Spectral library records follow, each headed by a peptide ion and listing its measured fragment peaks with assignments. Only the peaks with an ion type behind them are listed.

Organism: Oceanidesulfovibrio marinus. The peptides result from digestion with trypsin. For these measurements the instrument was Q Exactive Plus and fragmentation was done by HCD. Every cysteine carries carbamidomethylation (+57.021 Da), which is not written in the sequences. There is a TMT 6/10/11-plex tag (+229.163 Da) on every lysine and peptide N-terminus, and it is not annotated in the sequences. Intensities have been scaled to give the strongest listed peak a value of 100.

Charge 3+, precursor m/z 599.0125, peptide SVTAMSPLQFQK
mass: 101.07 | h: 18 | ann: immonium Q
mass: 104.05 | h: 13 | ann: immonium M
mass: 120.08 | h: 50 | ann: immonium F
mass: 183.15 | h: 32 | ann: int. PL-CO
mass: 185.09 | h: 6 | ann: int. SP
mass: 211.14 | h: 25 | ann: int. PL
mass: 230.17 | h: 39 | ann: cleaved tag
mass: 244.16 | h: 7 | ann: y2-NH3++
mass: 276.13 | h: 8 | ann: int. QF
mass: 326.20 | h: 5 | ann: y3++
mass: 339.20 | h: 41 | ann: int. PLQ
mass: 376.27 | h: 100 | ann: y1
mass: 416.27 | h: 9 | ann: b2
mass: 486.79 | h: 8 | ann: y6-NH3++
mass: 487.31 | h: 17 | ann: y2-NH3
mass: 495.30 | h: 10 | ann: y6++
mass: 504.33 | h: 59 | ann: y2
mass: 517.32 | h: 13 | ann: b3
mass: 588.35 | h: 43 | ann: b4
mass: 651.40 | h: 75 | ann: y3
mass: 719.40 | h: 43 | ann: b5
mass: 762.43 | h: 18 | ann: y4-NH3
mass: 779.46 | h: 30 | ann: y4
mass: 788.42 | h: 35 | ann: b6-H2O
mass: 806.43 | h: 74 | ann: b6
mass: 892.54 | h: 6 | ann: y5
mass: 1016.56 | h: 11 | ann: b8
P(correct): 99%

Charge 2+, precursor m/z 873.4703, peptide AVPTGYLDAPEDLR
mass: 136.08 | h: 4 | ann: immonium Y
mass: 175.12 | h: 15 | ann: y1
mass: 230.17 | h: 27 | ann: cleaved tag
mass: 271.18 | h: 3 | ann: y2-NH3
mass: 273.21 | h: 9 | ann: a1
mass: 288.20 | h: 100 | ann: y2
mass: 301.21 | h: 52 | ann: b1
mass: 342.13 | h: 4 | ann: int. PED
mass: 372.28 | h: 23 | ann: a2
mass: 400.28 | h: 84 | ann: b2
mass: 403.23 | h: 5 | ann: y3
mass: 598.38 | h: 4 | ann: b4
mass: 612.30 | h: 3 | ann: y5-NH3
mass: 629.33 | h: 5 | ann: y5
mass: 647.30 | h: 3 | ann: int. PTGYLD
mass: 655.40 | h: 2 | ann: b5
mass: 673.83 | h: 2 | ann: y12++
mass: 700.36 | h: 53 | ann: y6
mass: 815.39 | h: 2 | ann: y7
mass: 818.46 | h: 4 | ann: b6
mass: 864.46 | h: 2 | ann: p-H2O++
mass: 864.96 | h: 3 | ann: p-H2O++ M+1
mass: 928.47 | h: 2 | ann: y8
mass: 931.55 | h: 3 | ann: b7
mass: 1046.57 | h: 26 | ann: b8
mass: 1117.61 | h: 8 | ann: b9
mass: 1148.56 | h: 2 | ann: y10
mass: 1346.66 | h: 30 | ann: y12
mass: 1445.73 | h: 3 | ann: y13
mass: 1446.73 | h: 3 | ann: y13 M+1
mass: 1458.73 | h: 13 | ann: b12
P(correct): 99%

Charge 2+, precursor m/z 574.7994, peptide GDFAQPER
mass: 101.07 | h: 4 | ann: immonium Q
mass: 112.09 | h: 7 | ann: immonium R-NH3
mass: 157.11 | h: 4 | ann: y1-H2O
mass: 158.09 | h: 10 | ann: y1-NH3
mass: 175.12 | h: 100 | ann: y1
mass: 199.11 | h: 5 | ann: int. PE-CO
mass: 227.10 | h: 11 | ann: int. PE
mass: 230.17 | h: 23 | ann: cleaved tag
mass: 287.19 | h: 4 | ann: b1
mass: 384.19 | h: 43 | ann: y3-NH3
mass: 401.21 | h: 15 | ann: y3
mass: 402.22 | h: 40 | ann: b2
mass: 549.29 | h: 13 | ann: b3
mass: 565.79 | h: 7 | ann: p-H2O++
mass: 592.33 | h: 4 | ann: a4
mass: 600.31 | h: 5 | ann: y5
mass: 620.32 | h: 26 | ann: b4
mass: 720.39 | h: 9 | ann: a5
mass: 747.38 | h: 33 | ann: y6
mass: 748.38 | h: 59 | ann: b5
mass: 946.48 | h: 7 | ann: a7
mass: 974.48 | h: 15 | ann: b7
P(correct): 99%

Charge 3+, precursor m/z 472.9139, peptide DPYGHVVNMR
mass: 104.05 | h: 4 | ann: immonium M
mass: 110.07 | h: 35 | ann: immonium H
mass: 112.09 | h: 4 | ann: immonium R-NH3
mass: 136.08 | h: 4 | ann: immonium Y
mass: 158.09 | h: 5 | ann: y1-NH3
mass: 175.12 | h: 19 | ann: y1
mass: 230.17 | h: 20 | ann: cleaved tag
mass: 345.20 | h: 10 | ann: b1
mass: 400.20 | h: 3 | ann: b5++
mass: 440.73 | h: 100 | ann: b6-H2O++
mass: 466.91 | h: 7 | ann: p-H2O+++
mass: 519.27 | h: 5 | ann: y4
mass: 618.34 | h: 6 | ann: y5
mass: 662.34 | h: 6 | ann: b4
P(correct): 98%

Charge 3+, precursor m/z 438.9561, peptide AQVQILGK
mass: 101.07 | h: 17 | ann: immonium Q
mass: 171.11 | h: 2 | ann: int. LG
mass: 228.13 | h: 5 | ann: int. QV
mass: 230.17 | h: 20 | ann: cleaved tag
mass: 273.70 | h: 3 | ann: y3++
mass: 301.21 | h: 8 | ann: b1
mass: 376.28 | h: 18 | ann: y1
mass: 401.27 | h: 4 | ann: a2
mass: 429.27 | h: 58 | ann: b2
mass: 433.30 | h: 100 | ann: y2
mass: 500.34 | h: 6 | ann: a3
mass: 528.33 | h: 32 | ann: b3
mass: 546.38 | h: 46 | ann: y3
mass: 628.40 | h: 4 | ann: a4
mass: 656.39 | h: 56 | ann: b4
mass: 659.46 | h: 15 | ann: y4
mass: 741.48 | h: 2 | ann: a5
mass: 769.48 | h: 14 | ann: b5
P(correct): 99%